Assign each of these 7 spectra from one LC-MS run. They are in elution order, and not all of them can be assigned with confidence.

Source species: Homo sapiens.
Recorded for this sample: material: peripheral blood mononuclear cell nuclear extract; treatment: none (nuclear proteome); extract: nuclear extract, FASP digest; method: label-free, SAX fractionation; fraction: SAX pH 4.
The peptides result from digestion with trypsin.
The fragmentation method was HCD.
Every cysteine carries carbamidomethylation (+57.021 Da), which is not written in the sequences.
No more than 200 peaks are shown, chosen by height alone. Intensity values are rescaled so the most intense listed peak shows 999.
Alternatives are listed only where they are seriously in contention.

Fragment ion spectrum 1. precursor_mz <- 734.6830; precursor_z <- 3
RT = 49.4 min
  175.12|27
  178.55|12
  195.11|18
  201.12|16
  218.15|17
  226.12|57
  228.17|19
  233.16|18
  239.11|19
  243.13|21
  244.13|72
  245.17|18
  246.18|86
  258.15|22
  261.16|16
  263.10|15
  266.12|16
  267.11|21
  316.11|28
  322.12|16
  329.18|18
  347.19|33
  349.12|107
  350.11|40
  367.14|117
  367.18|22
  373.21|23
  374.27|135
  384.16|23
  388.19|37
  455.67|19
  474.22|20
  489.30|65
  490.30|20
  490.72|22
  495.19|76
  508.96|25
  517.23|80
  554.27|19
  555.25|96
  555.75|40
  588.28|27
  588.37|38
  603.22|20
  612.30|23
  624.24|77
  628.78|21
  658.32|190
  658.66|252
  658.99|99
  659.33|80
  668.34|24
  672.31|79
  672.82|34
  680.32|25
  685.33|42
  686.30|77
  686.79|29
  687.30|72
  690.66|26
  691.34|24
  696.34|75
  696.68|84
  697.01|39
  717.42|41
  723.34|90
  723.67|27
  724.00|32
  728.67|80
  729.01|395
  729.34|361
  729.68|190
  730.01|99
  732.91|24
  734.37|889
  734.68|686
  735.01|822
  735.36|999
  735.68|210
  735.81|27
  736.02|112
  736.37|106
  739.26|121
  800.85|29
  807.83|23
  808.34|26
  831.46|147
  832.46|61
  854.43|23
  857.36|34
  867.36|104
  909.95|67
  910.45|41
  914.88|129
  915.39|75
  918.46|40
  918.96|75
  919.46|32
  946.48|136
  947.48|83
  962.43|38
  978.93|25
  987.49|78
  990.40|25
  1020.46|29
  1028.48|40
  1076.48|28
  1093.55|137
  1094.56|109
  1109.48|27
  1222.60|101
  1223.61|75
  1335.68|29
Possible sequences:
1) N[Deamidated]NHQEDKIEFDNEVDKVK | favoured
2) NN[Deamidated]HQEDKIEFDNEVDKVK | outside chance
Positional isomers that this scan does not fully resolve.
Peak identities for the leading candidate: 228.17 -> y2-H2O | 243.13 -> int. IE | 244.13 -> int. DK | 246.18 -> y2 | 263.10 -> int. FD | 266.12 -> int. HQ | 349.12 -> b3-H2O | 350.11 -> b3-NH3 | 367.14 -> b3 | 374.27 -> y3 | 489.30 -> y4 | 490.30 -> y4 13C | 490.72 -> b8++ | 495.19 -> b4 | 555.25 -> b9++ | 555.75 -> b9++ 13C | 588.37 -> y5 | 624.24 -> b5 | 628.78 -> b10++ | 658.32 -> y16+++ | 658.66 -> y16+++ 13C | 658.99 -> y16+++ 13C2 | 659.33 -> y16+++ 13C3 | 668.34 -> y11++ | 686.30 -> b11++ | 686.79 -> b11++ 13C | 696.34 -> y17+++ | 696.68 -> y17+++ 13C | 697.01 -> y17+++ 13C2 | 717.42 -> y6 | 728.67 -> parent-H2O+++ | 729.01 -> parent-NH3+++ | 729.34 -> parent-NH3+++ 13C | 729.68 -> parent-NH3+++ 13C2 | 730.01 -> parent-NH3+++ 13C3 | 734.68 -> parent+++ | 735.01 -> parent+++ 13C | 739.26 -> b6 | 807.83 -> b13++ | 808.34 -> b13++ 13C | 831.46 -> y7 | 854.43 -> y14++ | 857.36 -> b14++ | 867.36 -> b7 | 909.95 -> y15-NH3++ | 910.45 -> y15-NH3++ 13C | 914.88 -> b15++ | 915.39 -> b15++ 13C | 918.46 -> y15++ | 918.96 -> y15++ 13C | 919.46 -> y15++ 13C2 | 946.48 -> y8 | 947.48 -> y8 13C | 962.43 -> b8-H2O | 978.93 -> b16++ | 1028.48 -> b17++ | 1093.55 -> y9 | 1094.56 -> y9 13C | 1109.48 -> b9 | 1222.60 -> y10 | 1223.61 -> y10 13C | 1335.68 -> y11

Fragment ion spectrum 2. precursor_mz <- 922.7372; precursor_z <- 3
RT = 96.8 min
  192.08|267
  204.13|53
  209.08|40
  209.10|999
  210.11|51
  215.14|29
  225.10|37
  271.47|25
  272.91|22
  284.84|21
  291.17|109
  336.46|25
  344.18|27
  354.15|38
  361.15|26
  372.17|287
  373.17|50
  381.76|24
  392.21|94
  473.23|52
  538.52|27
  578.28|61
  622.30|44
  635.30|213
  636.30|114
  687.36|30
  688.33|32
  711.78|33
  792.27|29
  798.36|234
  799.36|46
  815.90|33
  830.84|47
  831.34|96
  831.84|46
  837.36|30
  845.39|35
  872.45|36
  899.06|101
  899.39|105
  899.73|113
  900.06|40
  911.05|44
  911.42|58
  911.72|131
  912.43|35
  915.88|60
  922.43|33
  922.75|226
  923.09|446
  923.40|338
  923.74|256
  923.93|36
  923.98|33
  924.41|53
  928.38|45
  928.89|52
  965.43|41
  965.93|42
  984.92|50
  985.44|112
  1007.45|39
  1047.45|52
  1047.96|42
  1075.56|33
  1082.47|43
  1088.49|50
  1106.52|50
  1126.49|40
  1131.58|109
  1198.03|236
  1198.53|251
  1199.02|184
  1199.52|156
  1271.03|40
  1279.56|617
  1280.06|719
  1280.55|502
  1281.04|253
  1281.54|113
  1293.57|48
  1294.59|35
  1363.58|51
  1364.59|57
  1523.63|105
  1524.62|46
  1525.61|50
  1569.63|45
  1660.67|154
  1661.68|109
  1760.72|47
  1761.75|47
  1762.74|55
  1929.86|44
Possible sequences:
1) AHYGSSAYGLVHCCYEIYGGETSGK | secure
Peak identities: 204.13 -> y2 | 209.10 -> b2 | 210.11 -> b2 13C | 291.17 -> y3 | 344.18 -> a3 | 354.15 -> b3-H2O | 372.17 -> b3 | 373.17 -> b3 13C | 392.21 -> y4 | 578.28 -> y6 | 622.30 -> b12++ | 635.30 -> y7 | 636.30 -> y7 13C | 798.36 -> y8 | 799.36 -> y8 13C | 830.84 -> y14++ | 837.36 -> b8 | 899.06 -> y24+++ | 899.39 -> y24+++ 13C | 899.73 -> y24+++ 13C2 | 900.06 -> y24+++ 13C3 | 928.38 -> b16++ | 928.89 -> b16++ 13C | 965.43 -> y17++ | 965.93 -> y17++ 13C | 984.92 -> b17++ | 1007.45 -> b10 | 1082.47 -> y19++ | 1106.52 -> b11 | 1198.03 -> y22++ | 1198.53 -> y22++ 13C | 1199.02 -> y22++ 13C2 | 1199.52 -> y22++ 13C3 | 1271.03 -> y23-NH3++ | 1279.56 -> y23++ | 1280.06 -> y23++ 13C | 1280.55 -> y23++ 13C2 | 1281.04 -> y23++ 13C3 | 1363.58 -> y12 | 1364.59 -> y12 13C | 1523.63 -> y13 | 1524.62 -> y13 13C | 1660.67 -> y14 | 1661.68 -> y14 13C | 1929.86 -> y17

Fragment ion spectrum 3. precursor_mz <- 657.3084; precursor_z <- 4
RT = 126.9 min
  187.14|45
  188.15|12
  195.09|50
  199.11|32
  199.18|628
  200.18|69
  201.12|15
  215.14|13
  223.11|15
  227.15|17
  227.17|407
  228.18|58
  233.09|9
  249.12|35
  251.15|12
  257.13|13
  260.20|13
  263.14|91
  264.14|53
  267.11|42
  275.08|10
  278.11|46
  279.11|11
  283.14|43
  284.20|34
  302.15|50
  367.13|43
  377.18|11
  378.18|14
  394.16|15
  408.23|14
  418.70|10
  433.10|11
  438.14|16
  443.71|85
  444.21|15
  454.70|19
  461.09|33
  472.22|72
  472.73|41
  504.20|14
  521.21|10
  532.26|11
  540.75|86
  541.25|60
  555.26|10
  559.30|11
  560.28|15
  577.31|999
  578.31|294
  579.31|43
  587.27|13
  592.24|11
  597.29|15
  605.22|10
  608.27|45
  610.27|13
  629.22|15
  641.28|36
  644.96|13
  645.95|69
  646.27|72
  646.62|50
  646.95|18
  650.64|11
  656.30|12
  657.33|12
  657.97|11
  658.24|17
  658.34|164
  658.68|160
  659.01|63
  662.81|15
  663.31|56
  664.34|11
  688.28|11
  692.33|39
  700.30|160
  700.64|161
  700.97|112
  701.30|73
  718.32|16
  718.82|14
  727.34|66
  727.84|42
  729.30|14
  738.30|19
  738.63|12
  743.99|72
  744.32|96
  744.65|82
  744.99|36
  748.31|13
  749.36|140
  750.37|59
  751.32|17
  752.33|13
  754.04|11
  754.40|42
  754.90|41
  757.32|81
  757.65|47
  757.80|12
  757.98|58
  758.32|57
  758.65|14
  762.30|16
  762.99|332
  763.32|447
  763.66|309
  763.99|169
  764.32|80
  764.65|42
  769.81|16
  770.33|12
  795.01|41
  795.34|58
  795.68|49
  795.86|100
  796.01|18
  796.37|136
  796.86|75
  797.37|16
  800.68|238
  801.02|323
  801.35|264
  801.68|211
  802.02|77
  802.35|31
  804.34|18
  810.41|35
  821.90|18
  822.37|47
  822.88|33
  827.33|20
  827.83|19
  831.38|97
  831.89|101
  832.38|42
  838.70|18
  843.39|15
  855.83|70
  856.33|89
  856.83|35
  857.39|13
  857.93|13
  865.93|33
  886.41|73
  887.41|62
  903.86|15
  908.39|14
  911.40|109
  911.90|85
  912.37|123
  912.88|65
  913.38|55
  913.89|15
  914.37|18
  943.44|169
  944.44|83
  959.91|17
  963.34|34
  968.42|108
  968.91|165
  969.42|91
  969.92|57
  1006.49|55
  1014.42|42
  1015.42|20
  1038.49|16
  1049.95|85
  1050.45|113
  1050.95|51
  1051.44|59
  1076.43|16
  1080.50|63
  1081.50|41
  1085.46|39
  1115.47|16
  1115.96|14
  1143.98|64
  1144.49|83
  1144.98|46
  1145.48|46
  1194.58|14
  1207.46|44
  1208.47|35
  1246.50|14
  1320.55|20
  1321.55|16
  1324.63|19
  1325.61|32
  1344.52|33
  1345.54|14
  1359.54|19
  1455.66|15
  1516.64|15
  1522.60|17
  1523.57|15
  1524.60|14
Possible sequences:
1) ILIGMYNCAHEMLHGHGDPSFAR | secure
Peak identities: 195.09 -> int. HG | 199.18 -> a2 | 200.18 -> a2 13C | 227.17 -> b2 | 228.18 -> b2 13C | 251.15 -> int. LH | 275.08 -> int. NC | 278.11 -> int. YN | 279.11 -> int. YN 13C | 284.20 -> int. LIG | 302.15 -> int. IGM | 367.13 -> int. GHGD | 438.14 -> int. YNC | 443.71 -> y8++ | 444.21 -> y8++ 13C | 472.22 -> y9++ | 472.73 -> y9++ 13C | 540.75 -> y10++ | 541.25 -> y10++ 13C | 559.30 -> y5-H2O | 560.28 -> y5-NH3 | 577.31 -> y5 | 578.31 -> y5 13C | 579.31 -> y5 13C2 | 587.27 -> b10++ | 597.29 -> y11++ | 645.95 -> y17+++ | 646.27 -> y17+++ 13C | 662.81 -> y12++ | 692.33 -> y6 | 700.30 -> y18+++ | 700.64 -> y18+++ 13C | 700.97 -> y18+++ 13C2 | 701.30 -> y18+++ 13C3 | 718.32 -> y13-H2O++ | 718.82 -> y13-H2O++ 13C | 727.34 -> y13++ | 727.84 -> y13++ 13C | 743.99 -> y19+++ | 744.32 -> y19+++ 13C | 744.65 -> y19+++ 13C2 | 744.99 -> y19+++ 13C3 | 749.36 -> y7 | 762.99 -> y20+++ | 763.32 -> y20+++ 13C | 763.66 -> y20+++ 13C2 | 763.99 -> y20+++ 13C3 | 795.86 -> y14++ | 796.37 -> y14++ 13C | 796.86 -> y14++ 13C2 | 800.68 -> y21+++ | 801.02 -> y21+++ 13C | 801.35 -> y21+++ 13C2 | 801.68 -> y21+++ 13C3 | 822.37 -> y15-H2O++ | 822.88 -> y15-H2O++ 13C | 831.38 -> y15++ | 831.89 -> y15++ 13C | 832.38 -> y15++ 13C2 | 886.41 -> y8 | 887.41 -> y8 13C | 911.40 -> y16++ | 911.90 -> y16++ 13C | 943.44 -> y9 | 944.44 -> y9 13C | 959.91 -> y17-NH3++ | 968.42 -> y17++ | 968.91 -> y17++ 13C | 969.42 -> y17++ 13C2 | 969.92 -> y17++ 13C3 | 1049.95 -> y18++ | 1050.45 -> y18++ 13C | 1050.95 -> y18++ 13C2 | 1080.50 -> y10 | 1081.50 -> y10 13C | 1115.47 -> y19++ | 1115.96 -> y19++ 13C | 1143.98 -> y20++ | 1144.49 -> y20++ 13C | 1144.98 -> y20++ 13C2 | 1145.48 -> y20++ 13C3 | 1324.63 -> y12

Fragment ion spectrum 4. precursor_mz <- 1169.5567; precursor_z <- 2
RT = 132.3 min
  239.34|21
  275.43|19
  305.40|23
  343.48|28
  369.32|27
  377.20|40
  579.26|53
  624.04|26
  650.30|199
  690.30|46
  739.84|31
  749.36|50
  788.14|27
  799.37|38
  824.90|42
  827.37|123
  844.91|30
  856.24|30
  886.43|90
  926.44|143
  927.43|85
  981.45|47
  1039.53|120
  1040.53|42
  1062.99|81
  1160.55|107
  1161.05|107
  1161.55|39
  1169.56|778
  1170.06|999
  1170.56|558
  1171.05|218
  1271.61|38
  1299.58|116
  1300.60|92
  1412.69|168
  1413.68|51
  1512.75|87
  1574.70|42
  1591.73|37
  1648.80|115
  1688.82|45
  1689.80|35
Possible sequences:
1) TLSCLDHVISYYHVASDTEK | probable
Peak identities: 377.20 -> y3 | 579.26 -> y5 | 650.30 -> y6 | 690.30 -> b6 | 749.36 -> y7 | 824.90 -> y14++ | 827.37 -> b7 | 844.91 -> b14++ | 886.43 -> y8 | 926.44 -> b8 | 927.43 -> b8 13C | 981.45 -> b17++ | 1039.53 -> b9 | 1040.53 -> b9 13C | 1160.55 -> parent-H2O++ | 1161.05 -> parent-H2O++ 13C | 1161.55 -> parent-H2O++ 13C2 | 1169.56 -> parent++ | 1170.06 -> parent++ 13C | 1170.56 -> parent++ 13C2 | 1171.05 -> parent++ 13C3 | 1271.61 -> b11-H2O | 1299.58 -> y11 | 1412.69 -> y12 | 1648.80 -> y14 | 1688.82 -> b14

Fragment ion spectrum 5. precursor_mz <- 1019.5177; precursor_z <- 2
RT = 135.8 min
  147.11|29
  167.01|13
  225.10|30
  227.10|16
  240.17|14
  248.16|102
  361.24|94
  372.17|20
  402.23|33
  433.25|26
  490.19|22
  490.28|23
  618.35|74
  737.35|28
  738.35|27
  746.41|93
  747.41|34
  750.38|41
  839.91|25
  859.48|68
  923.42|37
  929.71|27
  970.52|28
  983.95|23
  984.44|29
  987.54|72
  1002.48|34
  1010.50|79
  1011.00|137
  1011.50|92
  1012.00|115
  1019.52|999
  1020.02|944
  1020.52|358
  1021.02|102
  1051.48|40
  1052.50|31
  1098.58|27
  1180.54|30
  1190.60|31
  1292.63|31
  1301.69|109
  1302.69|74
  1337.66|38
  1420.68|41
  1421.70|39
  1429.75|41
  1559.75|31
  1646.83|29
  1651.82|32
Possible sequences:
1) KTYSEQWQQLQQELTK | secure
Peak identities: 147.11 -> y1 | 248.16 -> y2 | 361.24 -> y3 | 490.28 -> y4 | 618.35 -> y5 | 737.35 -> b6 | 746.41 -> y6 | 747.41 -> y6 13C | 859.48 -> y7 | 923.42 -> b7 | 970.52 -> y8-NH3 | 987.54 -> y8 | 1010.50 -> parent-H2O++ | 1011.00 -> parent-NH3++ | 1011.50 -> parent-NH3++ 13C | 1012.00 -> parent-NH3++ 13C2 | 1019.52 -> parent++ | 1020.02 -> parent++ 13C | 1020.52 -> parent++ 13C2 | 1021.02 -> parent++ 13C3 | 1051.48 -> b8 | 1098.58 -> y9-NH3 | 1292.63 -> b10 | 1301.69 -> y10 | 1302.69 -> y10 13C | 1420.68 -> b11 | 1429.75 -> y11

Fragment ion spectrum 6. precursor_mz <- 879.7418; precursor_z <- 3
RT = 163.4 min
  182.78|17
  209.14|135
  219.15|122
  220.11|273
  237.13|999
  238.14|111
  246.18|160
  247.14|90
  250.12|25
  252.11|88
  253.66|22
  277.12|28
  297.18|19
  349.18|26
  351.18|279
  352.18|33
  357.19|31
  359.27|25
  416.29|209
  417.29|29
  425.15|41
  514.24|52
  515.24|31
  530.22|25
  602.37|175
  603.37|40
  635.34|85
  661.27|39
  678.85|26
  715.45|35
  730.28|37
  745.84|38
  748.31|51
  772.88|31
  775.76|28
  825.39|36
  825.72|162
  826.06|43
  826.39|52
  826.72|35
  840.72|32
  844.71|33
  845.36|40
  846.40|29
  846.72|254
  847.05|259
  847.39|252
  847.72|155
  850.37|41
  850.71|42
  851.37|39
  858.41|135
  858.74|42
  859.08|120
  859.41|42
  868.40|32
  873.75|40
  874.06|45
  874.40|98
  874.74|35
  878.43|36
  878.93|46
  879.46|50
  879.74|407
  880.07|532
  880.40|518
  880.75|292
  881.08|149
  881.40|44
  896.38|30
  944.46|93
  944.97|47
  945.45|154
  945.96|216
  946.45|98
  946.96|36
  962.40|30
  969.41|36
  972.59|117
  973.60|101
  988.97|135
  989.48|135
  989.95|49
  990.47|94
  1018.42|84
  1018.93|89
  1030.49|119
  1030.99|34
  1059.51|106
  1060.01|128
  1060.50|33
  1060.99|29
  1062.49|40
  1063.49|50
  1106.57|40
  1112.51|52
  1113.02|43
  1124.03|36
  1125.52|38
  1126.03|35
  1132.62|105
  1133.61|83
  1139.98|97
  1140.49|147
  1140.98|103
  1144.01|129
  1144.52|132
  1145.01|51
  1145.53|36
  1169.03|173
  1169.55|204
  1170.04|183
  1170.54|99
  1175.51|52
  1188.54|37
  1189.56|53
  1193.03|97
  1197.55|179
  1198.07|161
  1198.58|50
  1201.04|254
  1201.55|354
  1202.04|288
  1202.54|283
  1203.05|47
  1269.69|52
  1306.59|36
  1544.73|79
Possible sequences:
1) VHNYM[Oxidation]SPTFCDHCGSLLWGLVK | secure
Peak identities: 209.14 -> a2 | 237.13 -> b2 | 238.14 -> b2 13C | 246.18 -> y2 | 252.11 -> int. HN | 351.18 -> b3 | 352.18 -> b3 13C | 357.19 -> int. LWG | 359.27 -> y3 | 416.29 -> y4 | 417.29 -> y4 13C | 425.15 -> int. NYM[Oxidation] | 514.24 -> b4 | 515.24 -> b4 13C | 602.37 -> y5 | 603.37 -> y5 13C | 635.34 -> y11++ | 661.27 -> b5 | 715.45 -> y6 | 748.31 -> b6 | 772.88 -> y13++ | 845.36 -> b7 | 846.40 -> y14++ | 846.72 -> y21+++ | 847.05 -> y21+++ 13C | 847.39 -> y21+++ 13C2 | 847.72 -> y21+++ 13C3 | 858.41 -> parent-CH4SO+++ | 858.74 -> parent-CH4SO+++ 13C | 859.08 -> parent-CH4SO+++ 13C2 | 859.41 -> parent-CH4SO+++ 13C3 | 874.06 -> parent-NH3+++ | 874.40 -> parent-NH3+++ 13C | 879.74 -> parent+++ | 880.07 -> parent+++ 13C | 880.40 -> parent+++ 13C2 | 880.75 -> parent+++ 13C3 | 945.45 -> y16++ | 945.96 -> y16++ 13C | 972.59 -> y9 | 973.60 -> y9 13C | 988.97 -> y17++ | 989.48 -> y17++ 13C | 1018.42 -> b17++ | 1018.93 -> b17++ 13C | 1030.49 -> y18-CH4SO++ | 1030.99 -> y18-CH4SO++ 13C | 1062.49 -> y18++ | 1132.62 -> y10 | 1139.98 -> b19++ | 1140.49 -> b19++ 13C | 1140.98 -> b19++ 13C2 | 1144.01 -> y19++ | 1144.52 -> y19++ 13C | 1145.01 -> y19++ 13C2 | 1201.04 -> y20++ | 1201.55 -> y20++ 13C | 1202.04 -> y20++ 13C2 | 1202.54 -> y20++ 13C3 | 1269.69 -> y11 | 1544.73 -> y13

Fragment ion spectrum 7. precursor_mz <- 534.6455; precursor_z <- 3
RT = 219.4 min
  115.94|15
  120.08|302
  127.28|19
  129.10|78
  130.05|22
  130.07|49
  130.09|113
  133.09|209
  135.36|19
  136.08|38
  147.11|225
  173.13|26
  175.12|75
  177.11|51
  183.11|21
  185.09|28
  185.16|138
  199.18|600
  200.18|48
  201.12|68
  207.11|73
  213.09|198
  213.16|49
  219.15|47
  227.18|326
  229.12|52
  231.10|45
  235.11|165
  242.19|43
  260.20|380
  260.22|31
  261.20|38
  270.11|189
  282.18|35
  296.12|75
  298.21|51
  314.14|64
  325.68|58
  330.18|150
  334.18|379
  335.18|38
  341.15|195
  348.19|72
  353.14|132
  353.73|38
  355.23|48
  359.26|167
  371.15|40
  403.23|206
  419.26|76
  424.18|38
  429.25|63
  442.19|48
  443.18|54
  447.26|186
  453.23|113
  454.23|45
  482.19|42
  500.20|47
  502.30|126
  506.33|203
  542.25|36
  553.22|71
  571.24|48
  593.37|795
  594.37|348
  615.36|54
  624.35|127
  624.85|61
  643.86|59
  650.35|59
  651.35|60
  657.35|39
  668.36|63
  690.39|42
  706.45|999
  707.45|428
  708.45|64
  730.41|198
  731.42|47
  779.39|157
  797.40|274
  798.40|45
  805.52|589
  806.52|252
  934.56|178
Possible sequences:
1) LLAGPDTEVLSFVLK | secure
Peak identities: 120.08 -> Imm-F | 129.10 -> y1-H2O | 130.09 -> y1-NH3 | 147.11 -> y1 | 173.13 -> int. LS-CO | 183.11 -> int. LS-H2O | 185.09 -> int. PD-CO | 185.16 -> int. VL-CO | 199.18 -> a2 | 200.18 -> a2 13C | 201.12 -> int. LS | 207.11 -> int. SF-CO | 213.09 -> int. PD | 213.16 -> int. VL | 227.18 -> b2 | 229.12 -> int. EV | 231.10 -> int. TE | 235.11 -> int. SF | 242.19 -> y2-H2O | 260.20 -> y2 | 261.20 -> y2 13C | 270.11 -> int. GPD | 296.12 -> int. PDT-H2O | 298.21 -> b3 | 314.14 -> int. PDT | 330.18 -> int. LSF-H2O | 334.18 -> int. SFV | 335.18 -> int. SFV 13C | 341.15 -> int. AGPD | 348.19 -> int. LSF | 353.73 -> y6++ | 355.23 -> b4 | 359.26 -> y3 | 371.15 -> int. GPDT | 443.18 -> int. PDTE | 447.26 -> int. VLSF | 506.33 -> y4 | 593.37 -> y5 | 594.37 -> y5 13C | 624.35 -> y11++ | 624.85 -> y11++ 13C | 650.35 -> b7-H2O | 668.36 -> b7 | 706.45 -> y6 | 707.45 -> y6 13C | 708.45 -> y6 13C2 | 779.39 -> b8-H2O | 797.40 -> b8 | 798.40 -> b8 13C | 805.52 -> y7 | 806.52 -> y7 13C | 934.56 -> y8